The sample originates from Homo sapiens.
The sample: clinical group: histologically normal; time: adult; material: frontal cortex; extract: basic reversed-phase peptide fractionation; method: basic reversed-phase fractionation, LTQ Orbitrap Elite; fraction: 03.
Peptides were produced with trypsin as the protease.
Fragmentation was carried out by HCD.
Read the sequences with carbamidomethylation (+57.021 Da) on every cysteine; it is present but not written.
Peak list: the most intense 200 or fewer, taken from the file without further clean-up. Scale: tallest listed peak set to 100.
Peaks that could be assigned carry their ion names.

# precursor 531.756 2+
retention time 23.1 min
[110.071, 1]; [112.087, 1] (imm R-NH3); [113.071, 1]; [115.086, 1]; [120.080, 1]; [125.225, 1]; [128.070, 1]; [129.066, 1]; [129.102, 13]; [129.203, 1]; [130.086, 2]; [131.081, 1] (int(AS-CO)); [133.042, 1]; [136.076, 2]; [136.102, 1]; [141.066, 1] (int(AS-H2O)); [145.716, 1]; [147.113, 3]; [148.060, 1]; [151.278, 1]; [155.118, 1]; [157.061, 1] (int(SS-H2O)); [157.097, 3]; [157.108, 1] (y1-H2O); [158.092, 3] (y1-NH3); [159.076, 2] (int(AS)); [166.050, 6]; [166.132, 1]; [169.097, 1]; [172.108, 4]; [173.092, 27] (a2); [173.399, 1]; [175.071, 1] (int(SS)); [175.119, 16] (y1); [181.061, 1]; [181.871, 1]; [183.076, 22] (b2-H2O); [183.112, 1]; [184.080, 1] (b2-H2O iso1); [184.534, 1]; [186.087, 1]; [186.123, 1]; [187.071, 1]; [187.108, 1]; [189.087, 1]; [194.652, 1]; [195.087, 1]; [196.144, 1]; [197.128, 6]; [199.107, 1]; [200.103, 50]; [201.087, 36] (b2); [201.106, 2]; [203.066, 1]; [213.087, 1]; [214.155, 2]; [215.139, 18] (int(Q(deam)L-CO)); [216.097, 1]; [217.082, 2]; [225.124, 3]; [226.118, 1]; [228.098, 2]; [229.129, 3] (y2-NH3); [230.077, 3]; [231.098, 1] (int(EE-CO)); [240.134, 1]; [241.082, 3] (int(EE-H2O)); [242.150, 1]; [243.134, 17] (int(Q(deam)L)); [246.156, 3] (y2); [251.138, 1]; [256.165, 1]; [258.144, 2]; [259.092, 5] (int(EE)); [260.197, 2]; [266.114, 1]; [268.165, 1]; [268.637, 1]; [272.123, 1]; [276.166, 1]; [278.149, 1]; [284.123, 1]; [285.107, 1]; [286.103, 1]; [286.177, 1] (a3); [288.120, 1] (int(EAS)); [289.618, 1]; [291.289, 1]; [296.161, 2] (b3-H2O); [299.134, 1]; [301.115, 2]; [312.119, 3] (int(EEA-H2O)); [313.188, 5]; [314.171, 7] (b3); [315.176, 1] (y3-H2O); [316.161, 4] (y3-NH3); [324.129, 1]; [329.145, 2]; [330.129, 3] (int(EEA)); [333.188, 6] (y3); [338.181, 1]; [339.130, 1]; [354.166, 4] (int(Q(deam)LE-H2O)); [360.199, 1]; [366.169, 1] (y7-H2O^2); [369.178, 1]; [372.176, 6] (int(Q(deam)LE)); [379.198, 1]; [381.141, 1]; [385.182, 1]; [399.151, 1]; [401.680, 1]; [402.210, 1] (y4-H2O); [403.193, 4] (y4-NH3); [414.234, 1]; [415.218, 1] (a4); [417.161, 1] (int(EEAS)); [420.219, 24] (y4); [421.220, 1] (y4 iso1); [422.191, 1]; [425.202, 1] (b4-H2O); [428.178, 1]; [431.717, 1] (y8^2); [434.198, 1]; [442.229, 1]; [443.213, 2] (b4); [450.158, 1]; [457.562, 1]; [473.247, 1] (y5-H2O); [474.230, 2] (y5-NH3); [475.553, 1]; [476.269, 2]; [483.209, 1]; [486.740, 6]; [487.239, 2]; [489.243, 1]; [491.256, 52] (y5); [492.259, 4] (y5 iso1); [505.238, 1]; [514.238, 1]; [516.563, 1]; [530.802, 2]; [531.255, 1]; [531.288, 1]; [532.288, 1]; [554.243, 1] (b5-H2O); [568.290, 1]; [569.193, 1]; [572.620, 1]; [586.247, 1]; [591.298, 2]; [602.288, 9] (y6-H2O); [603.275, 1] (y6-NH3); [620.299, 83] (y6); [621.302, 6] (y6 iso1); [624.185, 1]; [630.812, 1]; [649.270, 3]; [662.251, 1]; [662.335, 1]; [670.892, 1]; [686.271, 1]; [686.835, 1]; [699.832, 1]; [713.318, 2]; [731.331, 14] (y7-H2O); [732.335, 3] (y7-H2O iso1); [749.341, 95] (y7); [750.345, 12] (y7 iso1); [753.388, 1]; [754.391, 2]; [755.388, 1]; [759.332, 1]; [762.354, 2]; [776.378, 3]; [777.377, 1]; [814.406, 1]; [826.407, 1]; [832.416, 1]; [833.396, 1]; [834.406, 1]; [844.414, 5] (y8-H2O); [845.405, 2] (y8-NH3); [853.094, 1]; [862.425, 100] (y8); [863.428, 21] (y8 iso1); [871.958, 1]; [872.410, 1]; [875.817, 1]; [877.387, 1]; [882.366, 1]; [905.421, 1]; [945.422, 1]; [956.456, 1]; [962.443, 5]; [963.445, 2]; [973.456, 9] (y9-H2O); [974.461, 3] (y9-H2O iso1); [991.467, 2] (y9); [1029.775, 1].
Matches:
  AQ(deam)LEEASSAR - confident
Chemical formula: C42H71N13O19; Bonds covered: 9 of 9; Species: Homo sapiens; Measured neutral mass: 1061.497 Da